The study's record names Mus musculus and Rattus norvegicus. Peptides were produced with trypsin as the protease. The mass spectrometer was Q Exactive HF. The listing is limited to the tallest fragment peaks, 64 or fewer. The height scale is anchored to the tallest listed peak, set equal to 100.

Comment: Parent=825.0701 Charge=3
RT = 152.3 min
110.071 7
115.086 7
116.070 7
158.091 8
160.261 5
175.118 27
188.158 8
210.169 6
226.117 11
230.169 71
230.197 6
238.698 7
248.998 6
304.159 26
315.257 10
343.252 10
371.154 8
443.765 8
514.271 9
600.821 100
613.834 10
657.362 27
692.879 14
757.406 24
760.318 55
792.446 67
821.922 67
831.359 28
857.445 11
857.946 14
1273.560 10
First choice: [TMT6plex]-IRESIQEDLAEEAPC[Methylthio]PQGGR (90%)
Modifications: a TMT 6/10/11-plex tag on the N-terminus and methylthio (MMTS) blocking on C15; Molecular formula: C99[13C]4H170N29[15N]O36S2; Error: -2.2 ppm; Share of listed intensity explained: 74%; Cleavages seen: 9 of 19; Precursor neutral mass: 2472.188 Da
Fragment assignments:
mz,ion
158.091,y(1)-NH3
175.118,y(1)
226.117,PQ internal
230.169,cleaved tag
315.257,a(1)
343.252,b(1)
514.271,y(5)
600.821,b(8)^2
657.362,b(9)^2
692.879,b(10)^2
757.406,b(11)^2
760.318,y(7)
821.922,b(12)^2
831.359,y(8)
857.445,b(13)^2
857.946,b(13)^2+i
1273.560,y(12)